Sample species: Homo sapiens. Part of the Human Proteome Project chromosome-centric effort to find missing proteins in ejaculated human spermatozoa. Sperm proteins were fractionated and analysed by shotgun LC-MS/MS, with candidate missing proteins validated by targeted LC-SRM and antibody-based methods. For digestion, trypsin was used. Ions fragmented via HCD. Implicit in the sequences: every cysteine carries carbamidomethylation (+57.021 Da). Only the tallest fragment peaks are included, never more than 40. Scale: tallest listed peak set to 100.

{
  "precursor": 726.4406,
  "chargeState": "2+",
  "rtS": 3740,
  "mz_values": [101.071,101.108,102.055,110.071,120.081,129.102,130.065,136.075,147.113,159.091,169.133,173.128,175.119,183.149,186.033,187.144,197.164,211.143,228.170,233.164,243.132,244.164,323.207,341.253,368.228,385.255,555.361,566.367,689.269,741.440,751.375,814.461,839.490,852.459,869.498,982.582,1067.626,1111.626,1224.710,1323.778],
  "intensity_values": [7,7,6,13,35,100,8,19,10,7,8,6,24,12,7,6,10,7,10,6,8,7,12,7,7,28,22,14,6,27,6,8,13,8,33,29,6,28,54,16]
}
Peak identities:
175.119	y(1) +R
385.255	y(3) +PI
555.361	y(5) +GI
741.440	y(6) +W
869.498	y(7) +Q
982.582	y(8) +I
1111.626	y(9) +E
1224.710	y(10) +L
1323.778	y(11) +V
228.170	b(2) +KV
341.253	b(3) +L
1067.626	b(9)
368.228	y(3)-NH3
211.143	b(2)-NH3
101.108	a(1)
243.132	internal-LE
101.071	immonium Q
102.055	immonium E
159.091	immonium W
Leading candidate: KVLEIQWGIPIR - almost certain
Monoisotopic mass: 1450.8660 Da
Explained intensity: 51%
Backbone bonds with an ion: 9 of 11
Species: Homo sapiens
Order taken from the database: G8-I9, P10-I11